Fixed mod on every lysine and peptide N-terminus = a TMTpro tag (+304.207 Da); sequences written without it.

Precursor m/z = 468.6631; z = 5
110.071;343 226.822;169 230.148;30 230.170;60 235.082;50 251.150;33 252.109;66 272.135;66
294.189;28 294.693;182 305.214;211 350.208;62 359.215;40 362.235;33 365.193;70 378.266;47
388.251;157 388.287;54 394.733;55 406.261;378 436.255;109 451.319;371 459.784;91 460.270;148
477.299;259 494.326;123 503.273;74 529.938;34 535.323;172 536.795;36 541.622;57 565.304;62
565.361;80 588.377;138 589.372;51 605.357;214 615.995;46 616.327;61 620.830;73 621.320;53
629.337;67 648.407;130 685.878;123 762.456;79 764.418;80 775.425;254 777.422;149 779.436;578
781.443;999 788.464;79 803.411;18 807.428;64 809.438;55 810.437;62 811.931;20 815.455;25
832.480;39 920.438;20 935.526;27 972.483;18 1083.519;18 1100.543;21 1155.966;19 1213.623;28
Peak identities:
451.32  y1 +K
588.38  y2 +H
294.69  y2²⁺
359.22  y3²⁺ +E
788.46  y4 +A
394.73  y4²⁺
935.53  y5 +F
536.80  y6²⁺ +H
565.30  y7²⁺ +G
629.34  y8²⁺ +Q
685.88  y9²⁺ +L
503.27  y10³⁺ +H
406.26  b1 +T
477.30  b2 +A
605.36  b3 +Q
832.48  b5 +IN
811.93  b12²⁺
350.21  y3-H2O²⁺
815.46  b5-NH3
378.27  a1
365.19  INH internal
110.07  immonium H
305.21  cleaved tag
Matches:
1) TAQINHLQGHFAEHK [secure]
Formula: C92[13C]14H165N27[15N]4O28; Calculated mass: 2338.2791 Da; Error: -0.0 ppm; Explained intensity: 40%; Measured neutral mass: 2338.279 Da; Cleavage: one end was not made by the enzyme; Residues whose order the peaks leave open: I4-N5

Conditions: The protease here was trypsin. Instrument: Orbitrap Fusion Lumos.